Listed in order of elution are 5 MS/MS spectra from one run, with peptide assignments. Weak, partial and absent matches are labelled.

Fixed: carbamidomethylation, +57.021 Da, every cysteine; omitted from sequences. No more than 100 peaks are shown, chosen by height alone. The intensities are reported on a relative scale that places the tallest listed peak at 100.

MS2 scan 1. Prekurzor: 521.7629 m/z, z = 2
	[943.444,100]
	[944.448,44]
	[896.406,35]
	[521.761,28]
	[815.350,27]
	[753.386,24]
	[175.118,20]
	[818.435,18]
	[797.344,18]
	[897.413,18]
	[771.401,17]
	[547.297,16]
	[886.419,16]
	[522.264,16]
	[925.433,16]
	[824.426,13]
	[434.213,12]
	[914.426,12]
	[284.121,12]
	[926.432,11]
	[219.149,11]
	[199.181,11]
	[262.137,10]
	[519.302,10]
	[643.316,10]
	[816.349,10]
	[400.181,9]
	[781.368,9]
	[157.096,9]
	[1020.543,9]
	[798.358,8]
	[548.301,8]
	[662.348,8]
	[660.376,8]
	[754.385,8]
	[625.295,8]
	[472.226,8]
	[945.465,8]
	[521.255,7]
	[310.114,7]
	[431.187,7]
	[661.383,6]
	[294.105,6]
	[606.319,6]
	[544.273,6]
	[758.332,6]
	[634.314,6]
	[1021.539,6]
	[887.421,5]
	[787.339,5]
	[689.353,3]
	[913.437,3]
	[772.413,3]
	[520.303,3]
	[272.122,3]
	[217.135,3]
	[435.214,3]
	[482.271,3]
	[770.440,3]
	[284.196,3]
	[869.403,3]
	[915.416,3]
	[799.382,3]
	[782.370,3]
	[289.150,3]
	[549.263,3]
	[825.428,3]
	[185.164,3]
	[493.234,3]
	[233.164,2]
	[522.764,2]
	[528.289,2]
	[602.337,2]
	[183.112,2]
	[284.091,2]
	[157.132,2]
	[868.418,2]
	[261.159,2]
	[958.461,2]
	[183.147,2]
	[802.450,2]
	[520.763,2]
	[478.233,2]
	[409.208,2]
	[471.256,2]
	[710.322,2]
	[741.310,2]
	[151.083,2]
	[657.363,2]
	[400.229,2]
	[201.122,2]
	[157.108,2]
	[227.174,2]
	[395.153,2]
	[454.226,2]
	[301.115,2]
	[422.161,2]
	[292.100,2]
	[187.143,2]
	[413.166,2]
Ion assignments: 284.121: y2; 431.187: y3; 544.273: y4; 771.401: y6; 886.419: y7; 943.444: y8; 472.226: y8++; 157.096: b2; 272.122: b3; 400.181: b4; 896.406: b8; 753.386: y6-H2O; 868.418: y7-H2O; 869.403: y7-NH3; 925.433: y8-H2O; 521.761: precursor++; 233.164: int. LF-CO; 261.159: int. LF; 301.115: int. GDQ; 522.264: precursor++ M+1; 522.764: precursor++ M+2; 754.385: y6-H2O M+1; 887.421: y7 M+1; 897.413: b8 M+1; 926.432: y8-H2O M+1; 944.448: y8 M+1
Match: VGDQVLFDK and a sodium ion in place of a proton (+21.982 Da), position not fixed by the fragments (probable)
Measured neutral mass: 1041.511 Da

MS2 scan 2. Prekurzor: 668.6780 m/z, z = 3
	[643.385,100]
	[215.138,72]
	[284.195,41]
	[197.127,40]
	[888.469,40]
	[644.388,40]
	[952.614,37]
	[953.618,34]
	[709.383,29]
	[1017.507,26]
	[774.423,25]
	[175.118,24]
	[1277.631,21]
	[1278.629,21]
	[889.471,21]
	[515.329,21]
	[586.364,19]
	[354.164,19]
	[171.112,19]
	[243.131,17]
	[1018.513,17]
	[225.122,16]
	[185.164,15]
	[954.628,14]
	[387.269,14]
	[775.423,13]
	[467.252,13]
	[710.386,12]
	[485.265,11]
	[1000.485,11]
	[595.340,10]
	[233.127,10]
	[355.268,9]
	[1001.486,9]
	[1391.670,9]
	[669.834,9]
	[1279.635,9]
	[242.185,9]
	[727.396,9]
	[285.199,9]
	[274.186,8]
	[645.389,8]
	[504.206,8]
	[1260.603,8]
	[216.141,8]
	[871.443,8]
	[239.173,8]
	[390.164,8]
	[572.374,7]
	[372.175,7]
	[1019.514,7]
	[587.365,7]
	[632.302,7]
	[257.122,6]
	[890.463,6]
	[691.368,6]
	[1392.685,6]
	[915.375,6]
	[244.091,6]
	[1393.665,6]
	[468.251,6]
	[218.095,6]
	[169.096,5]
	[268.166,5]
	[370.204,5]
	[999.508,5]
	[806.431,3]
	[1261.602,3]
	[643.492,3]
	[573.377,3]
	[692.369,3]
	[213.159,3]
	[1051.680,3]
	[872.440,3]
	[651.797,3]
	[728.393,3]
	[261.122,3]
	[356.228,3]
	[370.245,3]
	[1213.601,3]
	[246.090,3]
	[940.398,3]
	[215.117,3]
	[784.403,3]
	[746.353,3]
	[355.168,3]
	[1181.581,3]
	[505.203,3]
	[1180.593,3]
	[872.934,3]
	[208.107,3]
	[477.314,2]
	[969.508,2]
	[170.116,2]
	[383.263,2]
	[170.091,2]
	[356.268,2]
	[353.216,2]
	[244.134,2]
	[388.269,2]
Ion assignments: 175.118: y1; 274.186: y2; 387.269: y3; 515.329: y4; 586.364: y5; 643.385: y6; 774.423: y7; 888.469: y8; 1017.507: y9; 1277.631: y11; 1391.670: y12; 243.131: b2; 372.175: b3; 485.265: b4; 727.396: b6; 370.245: y3-NH3; 871.443: y8-NH3; 999.508: y9-H2O; 1000.485: y9-NH3; 1260.603: y11-NH3; 225.122: b2-H2O; 354.164: b3-H2O; 467.252: b4-H2O; 595.340: b5-H2O; 709.383: b6-H2O; 806.431: b7-H2O; 969.508: b8-H2O; 215.138: a2; 185.164: int. LV-CO; 213.159: int. LV; 218.095: int. NM-CO; 233.127: int. PY-CO; 242.185: int. LK; 244.091: int. EN; 246.090: int. NM; 257.122: int. GAQ; 261.122: int. PY; 356.228: int. LKN; 370.204: int. GAQL; 390.164: int. PYE; 504.206: int. NPYE; 216.141: a2 M+1; 244.134: b2 M+1; 355.168: b3-H2O M+1; 388.269: y3 M+1; 468.251: b4-H2O M+1; 587.365: y5 M+1; 644.388: y6 M+1; 645.389: y6 M+2; 710.386: b6-H2O M+1; 728.393: b6 M+1; 775.423: y7 M+1; 872.440: y8-NH3 M+1; 889.471: y8 M+1; 1001.486: y9-NH3 M+1; 1018.513: y9 M+1; 1019.514: y9 M+2; 1261.602: y11-NH3 M+1; 1278.629: y11 M+1; 1279.635: y11 M+2; 1392.685: y12 M+1
Match: E(me)VELKNPYENMGAQLVR (probable)
Modified residues: methylation on E1; Monoisotopic mass: 2003.0146 Da; Bond coverage: 14 of 16; Measured neutral mass: 2003.012 Da; Order not shown by the fragments: E1-V2, P7-Y8

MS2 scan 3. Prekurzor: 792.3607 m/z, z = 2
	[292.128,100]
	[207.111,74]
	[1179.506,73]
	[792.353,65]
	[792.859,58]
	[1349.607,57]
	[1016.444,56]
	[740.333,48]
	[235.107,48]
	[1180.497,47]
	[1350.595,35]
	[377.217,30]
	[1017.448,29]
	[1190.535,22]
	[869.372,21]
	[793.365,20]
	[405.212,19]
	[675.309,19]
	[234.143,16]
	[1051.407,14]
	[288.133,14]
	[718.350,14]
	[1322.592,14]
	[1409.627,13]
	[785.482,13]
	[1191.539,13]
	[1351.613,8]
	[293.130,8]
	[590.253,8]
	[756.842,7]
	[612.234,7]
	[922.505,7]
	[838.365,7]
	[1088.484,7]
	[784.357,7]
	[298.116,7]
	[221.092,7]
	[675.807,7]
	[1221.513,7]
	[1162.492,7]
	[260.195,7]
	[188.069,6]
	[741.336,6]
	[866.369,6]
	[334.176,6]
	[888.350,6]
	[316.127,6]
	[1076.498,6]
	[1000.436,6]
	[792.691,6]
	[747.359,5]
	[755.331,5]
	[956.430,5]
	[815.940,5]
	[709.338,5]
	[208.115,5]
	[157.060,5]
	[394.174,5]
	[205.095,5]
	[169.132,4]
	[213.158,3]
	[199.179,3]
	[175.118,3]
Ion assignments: 234.143: y2; 394.174: y3; 718.350: y6; 869.372: y7; 1016.444: y8; 1179.506: y9; 590.253: y9++; 1349.607: y11; 675.309: y11++; 756.842: y12++; 235.107: b2; 292.128: b3; 405.212: b4; 866.369: b7; 1076.498: b9; 1190.535: b10; 1162.492: y9-NH3; 207.111: a2; 377.217: a4; 838.365: a7; 792.353: precursor++; 221.092: int. YG; 334.176: int. YGL; 208.115: a2 M+1; 293.130: b3 M+1; 675.807: y11++ M+1; 792.859: precursor++ M+1; 793.365: precursor++ M+2; 1017.448: y8 M+1; 1191.539: b10 M+1
Match: AYGLYFEPLNCSK + a sodium ion in place of a proton (+21.982 Da) (site open) (probable)
Protein: Peroxiredoxin (bcp2, A0A0K2GIB3); Measured neutral mass: 1582.707 Da

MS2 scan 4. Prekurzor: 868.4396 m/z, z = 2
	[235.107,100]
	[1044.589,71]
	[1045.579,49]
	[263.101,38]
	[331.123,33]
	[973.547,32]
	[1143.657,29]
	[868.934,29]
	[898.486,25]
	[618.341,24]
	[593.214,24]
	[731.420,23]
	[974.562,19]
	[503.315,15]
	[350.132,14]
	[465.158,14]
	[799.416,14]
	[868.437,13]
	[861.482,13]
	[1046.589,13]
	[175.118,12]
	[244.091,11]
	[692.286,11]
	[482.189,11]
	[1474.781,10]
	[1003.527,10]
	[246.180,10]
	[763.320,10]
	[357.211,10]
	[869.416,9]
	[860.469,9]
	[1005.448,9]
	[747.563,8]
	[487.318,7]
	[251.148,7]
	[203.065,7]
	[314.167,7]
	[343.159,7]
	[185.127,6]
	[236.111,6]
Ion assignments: 263.101: b2; 350.132: b3; 465.158: b4; 593.214: b5; 692.286: b6; 763.320: b7; 1005.448: b9; 235.107: a2; 314.167: int. ALE; 331.123: int. SDQ; 343.159: int. DQV; 236.111: a2 M+1
Match: DFSDQVALEIDLEIK via the M+1 peak (probable)
Modified residues: none; Monoisotopic mass: 1733.8723 Da; Bond coverage: 7 of 14; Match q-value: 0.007; Protein: ATP-dependent zinc metalloprotease FtsH (ftsH, A0A0K2GB75); Measured neutral mass: 1734.865 Da (M+1 peak); Order not shown by the fragments: D1-F2, L8-E9, I10-K15

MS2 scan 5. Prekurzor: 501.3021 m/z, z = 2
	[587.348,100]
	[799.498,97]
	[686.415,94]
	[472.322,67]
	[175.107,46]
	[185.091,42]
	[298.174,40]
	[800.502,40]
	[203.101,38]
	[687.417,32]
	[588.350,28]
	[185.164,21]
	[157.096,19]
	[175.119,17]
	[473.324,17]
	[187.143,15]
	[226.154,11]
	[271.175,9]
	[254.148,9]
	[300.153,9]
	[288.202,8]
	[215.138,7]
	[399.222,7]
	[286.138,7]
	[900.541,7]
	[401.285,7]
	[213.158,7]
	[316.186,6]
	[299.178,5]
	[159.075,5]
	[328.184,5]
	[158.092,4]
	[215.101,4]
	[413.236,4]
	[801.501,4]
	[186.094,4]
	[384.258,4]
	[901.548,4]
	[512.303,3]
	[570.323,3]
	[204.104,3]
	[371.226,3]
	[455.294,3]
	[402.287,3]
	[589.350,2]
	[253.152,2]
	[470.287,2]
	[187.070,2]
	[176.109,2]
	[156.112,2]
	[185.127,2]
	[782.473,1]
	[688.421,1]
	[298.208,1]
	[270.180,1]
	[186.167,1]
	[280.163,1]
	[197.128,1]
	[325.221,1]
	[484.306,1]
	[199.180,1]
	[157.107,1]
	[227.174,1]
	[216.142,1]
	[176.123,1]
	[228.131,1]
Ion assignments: -
Match: unassigned
Measured neutral mass: 1000.590 Da

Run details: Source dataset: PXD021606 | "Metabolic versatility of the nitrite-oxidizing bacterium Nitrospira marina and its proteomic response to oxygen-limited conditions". Organism(s): Nitrospira marina Nb-295. Recorded for this sample: strain: Nb-295; material: cells. Proteins were subjected to digestion with trypsin. Spectrometer: Q Exactive.